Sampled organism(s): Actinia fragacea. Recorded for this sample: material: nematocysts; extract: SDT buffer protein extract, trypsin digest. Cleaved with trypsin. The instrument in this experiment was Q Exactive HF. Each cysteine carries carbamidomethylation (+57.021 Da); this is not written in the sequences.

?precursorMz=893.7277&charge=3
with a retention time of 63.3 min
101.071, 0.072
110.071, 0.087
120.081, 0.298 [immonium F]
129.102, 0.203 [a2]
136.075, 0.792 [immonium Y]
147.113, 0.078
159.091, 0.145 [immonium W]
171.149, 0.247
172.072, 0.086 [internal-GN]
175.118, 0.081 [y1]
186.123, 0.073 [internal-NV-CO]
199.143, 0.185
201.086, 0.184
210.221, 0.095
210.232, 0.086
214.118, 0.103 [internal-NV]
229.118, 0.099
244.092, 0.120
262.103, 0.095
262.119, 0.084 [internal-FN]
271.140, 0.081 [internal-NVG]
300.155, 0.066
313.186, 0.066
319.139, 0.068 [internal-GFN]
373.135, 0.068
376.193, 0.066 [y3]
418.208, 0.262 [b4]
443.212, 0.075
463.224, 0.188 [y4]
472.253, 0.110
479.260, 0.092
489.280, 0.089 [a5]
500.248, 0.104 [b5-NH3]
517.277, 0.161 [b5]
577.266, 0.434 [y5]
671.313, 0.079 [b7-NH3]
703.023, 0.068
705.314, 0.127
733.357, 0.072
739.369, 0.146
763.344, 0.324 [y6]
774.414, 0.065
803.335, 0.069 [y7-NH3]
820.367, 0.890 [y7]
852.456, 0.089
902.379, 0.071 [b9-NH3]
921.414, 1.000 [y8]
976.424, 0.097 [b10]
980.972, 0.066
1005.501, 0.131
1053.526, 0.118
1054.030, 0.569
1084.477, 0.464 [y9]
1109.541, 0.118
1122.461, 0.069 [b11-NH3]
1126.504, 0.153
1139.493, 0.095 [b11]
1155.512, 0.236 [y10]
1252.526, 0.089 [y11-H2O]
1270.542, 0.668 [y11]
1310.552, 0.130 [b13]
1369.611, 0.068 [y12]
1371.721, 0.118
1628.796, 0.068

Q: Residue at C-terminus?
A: That is arginine (R).

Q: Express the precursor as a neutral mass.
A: Subtract 1.00728 from the m/z and multiply the result by 3: 2678.161 Da.

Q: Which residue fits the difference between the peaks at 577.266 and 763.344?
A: Difference 186.078, in line with tryptophan (W) (residue mass 186.079).

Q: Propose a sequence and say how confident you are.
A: {"VGFNVGNCAGYGNVDAYTGWNSNSR": 0.99}

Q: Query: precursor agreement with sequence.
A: Theory gives m/z 893.7262; the error is then +1.7 ppm.